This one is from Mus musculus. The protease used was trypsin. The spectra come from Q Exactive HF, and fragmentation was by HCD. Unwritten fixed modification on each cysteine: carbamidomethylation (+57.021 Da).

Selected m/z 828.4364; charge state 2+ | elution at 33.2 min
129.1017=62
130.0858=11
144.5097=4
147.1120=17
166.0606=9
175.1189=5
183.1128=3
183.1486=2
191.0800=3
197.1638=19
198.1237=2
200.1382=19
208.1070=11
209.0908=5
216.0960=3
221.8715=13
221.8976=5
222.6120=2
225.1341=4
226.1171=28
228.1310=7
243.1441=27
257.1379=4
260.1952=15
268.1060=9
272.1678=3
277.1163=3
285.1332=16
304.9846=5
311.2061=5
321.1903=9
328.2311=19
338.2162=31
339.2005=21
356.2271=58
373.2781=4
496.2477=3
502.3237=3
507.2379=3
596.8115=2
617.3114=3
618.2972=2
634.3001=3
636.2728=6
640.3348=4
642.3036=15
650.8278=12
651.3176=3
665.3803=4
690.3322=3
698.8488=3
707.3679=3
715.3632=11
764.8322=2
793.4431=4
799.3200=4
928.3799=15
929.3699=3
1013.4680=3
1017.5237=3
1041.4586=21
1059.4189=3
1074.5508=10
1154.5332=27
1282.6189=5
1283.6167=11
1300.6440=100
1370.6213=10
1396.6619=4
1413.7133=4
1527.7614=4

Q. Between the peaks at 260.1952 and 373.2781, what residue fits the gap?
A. Gap: 113.0829 | Match: leucine or isoleucine (L/I) | Residue mass: 113.0841

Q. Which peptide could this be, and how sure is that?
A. {"KNIPEGSHQYELLK": 0.99}

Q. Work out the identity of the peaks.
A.
- 129.1017: y1-H2O
- 130.0858: y1-NH3
- 147.1120: y1
- 200.1382: int NI-CO
- 225.1341: b2-H2O
- 226.1171: b2-NH3
- 228.1310: int NI
- 243.1441: b2
- 260.1952: y2
- 328.2311: a3
- 338.2162: b3-H2O
- 339.2005: b3-NH3
- 356.2271: b3
- 373.2781: y3
- 496.2477: b9²⁺
- 502.3237: y4
- 636.2728: int PEGSHQ
- 642.3036: b11²⁺
- 650.8278: y11²⁺
- 665.3803: y5
- 690.3322: b12-NH3²⁺
- 698.8488: b12²⁺
- 707.3679: y12²⁺
- 793.4431: y6
- 1017.5237: y8
- 1074.5508: y9
- 1154.5332: b10
- 1282.6189: y11-H2O
- 1283.6167: b11
- 1300.6440: y11
- 1396.6619: b12
- 1413.7133: y12
- 1527.7614: y13

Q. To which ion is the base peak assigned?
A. m/z 1300.6440 corresponds to y11, i.e. the last 11 residues (PEGSHQYELLK), charge 1+.

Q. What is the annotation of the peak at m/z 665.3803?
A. The signal at m/z 665.3803 is annotated y5: the last 5 residues (YELLK), charge 1+.